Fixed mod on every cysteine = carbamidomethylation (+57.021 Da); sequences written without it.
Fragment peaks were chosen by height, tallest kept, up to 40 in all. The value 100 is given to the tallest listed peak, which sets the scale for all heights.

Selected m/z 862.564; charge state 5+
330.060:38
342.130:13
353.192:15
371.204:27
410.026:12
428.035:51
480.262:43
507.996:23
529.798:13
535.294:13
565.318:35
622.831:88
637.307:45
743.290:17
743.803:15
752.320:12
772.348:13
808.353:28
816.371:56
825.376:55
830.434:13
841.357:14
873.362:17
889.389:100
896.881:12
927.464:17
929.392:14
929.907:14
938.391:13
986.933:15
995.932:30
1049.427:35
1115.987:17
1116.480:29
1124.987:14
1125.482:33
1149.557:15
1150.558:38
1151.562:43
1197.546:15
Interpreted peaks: y3 371.204, y5 637.307, y6 752.320, y7 889.389, y8 1049.427, y11++ 743.290, y13++ 873.362, b10 1197.546, b14++ 825.376, b17++ 995.932, b20++ 1124.987, y3-H2O 353.192, y13-CH4SO++ 841.357, b8-H2O 927.464, b14-H2O++ 816.371, b16-NH3++ 929.907, b17-H2O++ 986.933, b20-H2O++ 1115.987, b20-NH3++ 1116.480, internal PED 342.130, b20++ M+1 1125.482
Putative peptide: ELTVHHIDHDHSNNPEDGSNWEM(ox)LCLYCHDHEHSK
Probability: 90%
Other contenders: none found
Elemental formula: C180H258N56O63S3
Measured neutral mass: 4307.784 Da

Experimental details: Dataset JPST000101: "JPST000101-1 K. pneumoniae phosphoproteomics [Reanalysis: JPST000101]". Source organism: Klebsiella pneumoniae. Peptides were produced with trypsin as the protease. Instrument for these spectra: TripleTOF 5600.